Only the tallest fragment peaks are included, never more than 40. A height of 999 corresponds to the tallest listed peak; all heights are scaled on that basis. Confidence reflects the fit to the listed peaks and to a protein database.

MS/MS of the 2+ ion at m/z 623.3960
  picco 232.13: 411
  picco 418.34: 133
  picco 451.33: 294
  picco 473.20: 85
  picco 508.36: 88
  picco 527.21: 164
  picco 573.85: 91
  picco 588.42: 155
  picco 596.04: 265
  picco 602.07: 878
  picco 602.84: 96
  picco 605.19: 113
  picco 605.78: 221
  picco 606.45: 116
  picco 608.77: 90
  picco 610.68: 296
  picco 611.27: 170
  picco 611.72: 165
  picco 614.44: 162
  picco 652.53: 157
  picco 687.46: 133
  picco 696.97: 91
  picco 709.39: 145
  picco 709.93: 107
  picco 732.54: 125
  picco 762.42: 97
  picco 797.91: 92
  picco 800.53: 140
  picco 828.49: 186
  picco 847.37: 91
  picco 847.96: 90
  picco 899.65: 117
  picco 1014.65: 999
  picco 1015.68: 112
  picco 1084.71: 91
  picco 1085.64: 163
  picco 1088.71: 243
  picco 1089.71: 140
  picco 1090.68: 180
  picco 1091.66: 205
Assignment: (tmtpro)-LGIVLVDGR
Match probability: 0.99
Modified residues: a TMTpro tag on the N-terminus; Calculated monoisotopic mass: 1244.7777 Da; Error: -0.2 ppm; Intensity explained: 33%; Backbone bonds with an ion: 6 of 8; Taxon: Streptomyces formicae; Neutral mass: 1244.777 Da
Fragment matches:
ion	m/z
y2+	232.13
b1+	418.34
b3+	588.42
precursor-H2O++	614.44
b4+	687.46
b5+	800.53
y8+	828.49
b6+	899.65
b7+	1014.65
b7+ M+1	1015.68

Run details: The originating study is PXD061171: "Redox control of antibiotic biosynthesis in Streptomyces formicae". The specimen is from Streptomyces formicae. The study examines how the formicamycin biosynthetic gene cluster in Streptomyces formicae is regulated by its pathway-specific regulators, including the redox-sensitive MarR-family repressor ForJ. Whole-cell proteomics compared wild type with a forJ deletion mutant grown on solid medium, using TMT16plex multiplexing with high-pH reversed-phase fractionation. Experimental condition: material: whole-cell biomass; medium: SFM agar; time: 5 days growth. Proteolytic enzyme: trypsin. The instrument in this experiment was Orbitrap Eclipse; ions were fragmented by CID. Low-resolution MS/MS; allow 0.5 m/z on fragment masses.